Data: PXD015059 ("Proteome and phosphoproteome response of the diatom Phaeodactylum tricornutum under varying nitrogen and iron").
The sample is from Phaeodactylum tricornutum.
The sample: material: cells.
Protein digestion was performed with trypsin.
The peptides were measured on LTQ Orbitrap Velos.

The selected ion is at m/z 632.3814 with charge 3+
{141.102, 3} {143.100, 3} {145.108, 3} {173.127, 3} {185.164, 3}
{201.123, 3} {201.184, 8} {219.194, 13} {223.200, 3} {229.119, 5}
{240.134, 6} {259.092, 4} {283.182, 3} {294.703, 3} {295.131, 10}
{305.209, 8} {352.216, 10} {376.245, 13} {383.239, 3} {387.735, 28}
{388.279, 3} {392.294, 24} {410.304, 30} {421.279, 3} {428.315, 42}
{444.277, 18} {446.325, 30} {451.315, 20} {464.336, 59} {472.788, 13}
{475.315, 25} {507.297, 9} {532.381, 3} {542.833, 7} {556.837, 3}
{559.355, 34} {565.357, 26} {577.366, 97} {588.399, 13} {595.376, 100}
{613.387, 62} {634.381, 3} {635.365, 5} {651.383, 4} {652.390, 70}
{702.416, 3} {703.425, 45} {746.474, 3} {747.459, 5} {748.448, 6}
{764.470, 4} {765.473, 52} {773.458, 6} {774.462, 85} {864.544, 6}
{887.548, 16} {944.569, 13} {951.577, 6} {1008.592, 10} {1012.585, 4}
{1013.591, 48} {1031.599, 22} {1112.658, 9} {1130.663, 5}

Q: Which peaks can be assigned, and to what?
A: 774.462 -> b5 | 652.390 -> y3 | 765.473 -> y4 | 1013.591 -> b8-H2O | 703.425 -> b4 | 565.357 -> y2 | 475.315 -> b2 | 1031.599 -> b8 | 451.315 -> y1 | 887.548 -> b6 | 588.399 -> b3 | 376.245 -> b1 | 944.569 -> b7 | 1008.592 -> y7 | 1112.658 -> b9-H2O | 305.209 -> cleaved tag | 864.544 -> y5 | 951.577 -> y6 | 748.448 -> y4-NH3 | 747.459 -> y4-H2O | 635.365 -> y3-NH3 | 229.119 -> internal-LD | 1130.663 -> b9 | 201.123 -> internal-LS | 173.127 -> internal-LS-CO | 283.182 -> y2++ | 383.239 -> y4++ | 634.381 -> y3-H2O

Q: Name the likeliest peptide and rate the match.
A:
1) [iTRAQ8plex]-AVLDALGSVLSNK[iTRAQ8plex] (confidence 99%)

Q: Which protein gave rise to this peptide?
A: Serine hydroxymethyltransferase-like domain-containing protein (PTTT1_LOCUS3760, A0A8J9WYX8), residues 64 to 76.